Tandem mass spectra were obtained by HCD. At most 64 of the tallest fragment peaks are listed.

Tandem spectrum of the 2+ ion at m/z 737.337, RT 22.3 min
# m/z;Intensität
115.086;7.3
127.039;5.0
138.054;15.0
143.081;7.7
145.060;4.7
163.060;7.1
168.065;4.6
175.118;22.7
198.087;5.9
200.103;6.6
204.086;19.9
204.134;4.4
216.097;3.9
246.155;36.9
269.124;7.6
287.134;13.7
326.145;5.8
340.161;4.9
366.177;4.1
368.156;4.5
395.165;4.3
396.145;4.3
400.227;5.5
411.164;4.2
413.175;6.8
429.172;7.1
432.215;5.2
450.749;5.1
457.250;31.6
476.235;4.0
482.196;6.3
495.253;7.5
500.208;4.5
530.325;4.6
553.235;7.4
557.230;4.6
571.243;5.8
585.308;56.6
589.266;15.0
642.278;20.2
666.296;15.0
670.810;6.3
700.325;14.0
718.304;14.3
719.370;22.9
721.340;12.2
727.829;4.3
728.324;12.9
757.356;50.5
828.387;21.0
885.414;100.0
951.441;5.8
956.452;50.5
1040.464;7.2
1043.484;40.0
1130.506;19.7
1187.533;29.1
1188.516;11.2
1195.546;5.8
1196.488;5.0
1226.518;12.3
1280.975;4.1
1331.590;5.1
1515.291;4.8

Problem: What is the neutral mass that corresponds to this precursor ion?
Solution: The calculation (m/z − 1.00728) × 2 returns 1472.659 Da.

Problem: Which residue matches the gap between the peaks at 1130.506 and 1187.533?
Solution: The step is 57.027; glycine (G) has residue mass 57.021 and matches it.

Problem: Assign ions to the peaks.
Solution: a2 at 115.086 | b2 at 143.081 | GS internal at 145.060 | y1 at 175.118 | AGS-18 internal at 198.087 | b3 at 200.103 | AGS internal at 216.097 | b4-18 at 269.124 | b4 at 287.134 | b5-18 at 326.145 | y3 at 400.227 | b6-18 at 413.175 | y4 at 457.250 | b7-18 at 500.208 | b8-18 at 571.243 | y6 at 585.308 | y16^2+ at 666.296 | precursor-18^2+ at 728.324 | y8 at 757.356 | y9 at 828.387 | y10 at 885.414 | y11 at 956.452 | y12 at 1043.484 | y13 at 1130.506 | y14 at 1187.533 | y16 at 1331.590

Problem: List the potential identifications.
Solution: AAGSGSSAGAGDGAGPQR
Reliability: 0.99

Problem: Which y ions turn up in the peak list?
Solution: y1, y3, y4, y6, y8, y9, y10, y11, y12, y13, y14 and y16.